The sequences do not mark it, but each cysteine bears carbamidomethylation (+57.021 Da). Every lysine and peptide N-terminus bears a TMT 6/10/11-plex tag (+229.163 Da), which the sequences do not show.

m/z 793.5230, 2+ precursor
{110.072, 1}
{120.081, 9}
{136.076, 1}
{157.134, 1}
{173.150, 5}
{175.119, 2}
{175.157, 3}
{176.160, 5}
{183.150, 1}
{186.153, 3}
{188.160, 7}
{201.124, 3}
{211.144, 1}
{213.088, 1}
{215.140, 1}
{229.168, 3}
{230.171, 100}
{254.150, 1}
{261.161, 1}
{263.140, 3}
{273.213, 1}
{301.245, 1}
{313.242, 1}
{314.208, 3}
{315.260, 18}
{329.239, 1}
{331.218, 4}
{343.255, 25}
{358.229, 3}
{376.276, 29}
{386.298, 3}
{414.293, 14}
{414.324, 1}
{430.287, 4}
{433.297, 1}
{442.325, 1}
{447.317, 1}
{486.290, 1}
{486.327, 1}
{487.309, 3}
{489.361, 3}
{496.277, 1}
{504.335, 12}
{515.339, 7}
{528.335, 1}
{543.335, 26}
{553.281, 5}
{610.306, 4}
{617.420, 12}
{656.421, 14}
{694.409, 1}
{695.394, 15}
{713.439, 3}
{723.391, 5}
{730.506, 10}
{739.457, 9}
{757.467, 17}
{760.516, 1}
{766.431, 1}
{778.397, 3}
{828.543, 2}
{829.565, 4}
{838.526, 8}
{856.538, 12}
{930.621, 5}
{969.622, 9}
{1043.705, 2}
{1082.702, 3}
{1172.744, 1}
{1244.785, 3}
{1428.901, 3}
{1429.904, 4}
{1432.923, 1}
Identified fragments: 230.171 -> tag ion, 376.276 -> y1, 543.335 -> b3, 343.255 -> b1, 315.260 -> a1, 757.467 -> b5, 656.421 -> b4, 414.293 -> b2, 504.335 -> y2, 856.538 -> b6, 617.420 -> y3, 730.506 -> y4, 739.457 -> b5-H2O, 969.622 -> b7, 838.526 -> b6-H2O, 515.339 -> a3, 930.621 -> y6, 829.565 -> y5, 386.298 -> a2, 314.208 -> int. LTV, 487.309 -> y2-NH3, 1082.702 -> b8, 201.124 -> int. TV, 1043.705 -> y7, 828.543 -> a6, 215.140 -> int. LT, 486.327 -> y2-H2O, 1172.744 -> y8
Interpretation: LAELTVLLQK (confidence 0.99)
Mods: only the fixed ones
Molecular formula: C68[13C]8H134N14[15N]2O19
Monoisotopic mass: 1585.0220 Da
Error: +5.9 ppm
Intensity explained: 74%
Cleavages seen: 9 of 9
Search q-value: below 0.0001
Species: Mus musculus

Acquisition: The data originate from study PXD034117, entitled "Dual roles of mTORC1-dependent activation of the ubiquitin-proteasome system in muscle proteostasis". The origin of the sample is Mus musculus. Experimental condition: material: skeletal muscle. Digested with trypsin. Run on Q Exactive HF.